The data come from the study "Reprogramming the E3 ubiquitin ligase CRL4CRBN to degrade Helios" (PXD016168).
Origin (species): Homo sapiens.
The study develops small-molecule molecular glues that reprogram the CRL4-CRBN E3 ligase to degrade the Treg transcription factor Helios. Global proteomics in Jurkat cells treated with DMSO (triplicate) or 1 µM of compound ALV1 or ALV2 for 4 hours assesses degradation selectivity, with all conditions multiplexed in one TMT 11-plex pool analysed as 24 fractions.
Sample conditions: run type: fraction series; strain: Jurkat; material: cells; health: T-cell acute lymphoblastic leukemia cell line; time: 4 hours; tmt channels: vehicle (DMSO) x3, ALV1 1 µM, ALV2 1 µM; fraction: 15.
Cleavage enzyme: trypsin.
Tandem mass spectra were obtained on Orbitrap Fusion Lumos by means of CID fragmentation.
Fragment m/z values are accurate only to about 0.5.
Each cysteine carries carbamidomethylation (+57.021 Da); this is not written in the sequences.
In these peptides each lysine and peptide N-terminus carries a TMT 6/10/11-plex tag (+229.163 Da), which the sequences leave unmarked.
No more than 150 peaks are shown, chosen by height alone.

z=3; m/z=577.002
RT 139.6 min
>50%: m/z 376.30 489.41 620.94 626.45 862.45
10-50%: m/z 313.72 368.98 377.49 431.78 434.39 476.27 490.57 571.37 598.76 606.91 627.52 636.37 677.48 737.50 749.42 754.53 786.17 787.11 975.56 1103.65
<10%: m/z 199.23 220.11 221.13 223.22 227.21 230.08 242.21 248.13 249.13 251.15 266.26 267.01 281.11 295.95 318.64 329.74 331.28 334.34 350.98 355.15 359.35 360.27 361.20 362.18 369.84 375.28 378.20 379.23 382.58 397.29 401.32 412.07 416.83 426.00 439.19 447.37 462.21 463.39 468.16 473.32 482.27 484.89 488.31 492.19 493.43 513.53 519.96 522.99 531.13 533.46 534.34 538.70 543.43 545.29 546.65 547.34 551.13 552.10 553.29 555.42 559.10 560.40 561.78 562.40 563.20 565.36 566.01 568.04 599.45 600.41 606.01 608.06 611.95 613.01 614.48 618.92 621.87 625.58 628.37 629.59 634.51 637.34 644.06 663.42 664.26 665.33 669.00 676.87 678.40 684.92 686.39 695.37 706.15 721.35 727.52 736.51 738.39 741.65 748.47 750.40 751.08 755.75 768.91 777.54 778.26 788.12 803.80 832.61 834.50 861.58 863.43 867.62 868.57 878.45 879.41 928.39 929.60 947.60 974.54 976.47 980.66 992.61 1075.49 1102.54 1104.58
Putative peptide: MDCLLLQHLK
Confidence in the match: 0.99
Competing matches: none
PTMs: only the fixed ones; Molecular formula: C71[13C]8H135N17[15N]2O19S2; Explained intensity: 75%; Bond coverage: 9 of 9; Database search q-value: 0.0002; Protein: Actin-related protein 8 (ACTR8, Q9H981); Neutral mass: 1727.984 Da
Fragment assignments: 489.41 = y(2) | 626.45 = y(3) | 376.30 = y(1) | 862.45 = b(5) | 620.94 = b(8)++ | 749.42 = b(4) | 1103.65 = b(7) | 571.37 = precursor-H2O+++ | 313.72 = y(3)++ | 677.48 = b(9)++ | 975.56 = b(6) | 754.53 = y(4) | 434.39 = y(5)++ | 636.37 = b(3) | 431.78 = b(5)++ | 476.27 = b(2) | 377.49 = y(1) M+1 | 737.50 = y(4)-NH3 | 490.57 = y(2) M+1 | 863.43 = b(5) M+1 | 488.31 = b(6)++ | 375.28 = b(4)++ | 867.62 = y(5) | 611.95 = b(8)-H2O++ | 976.47 = b(6) M+1 | 1104.58 = b(7) M+1 | 750.40 = b(4) M+1 | 736.51 = y(4)-H2O | 361.20 = b(1) | 868.57 = y(5) M+1 | 738.39 = y(4)-NH3 M+1 | 637.34 = b(3) M+1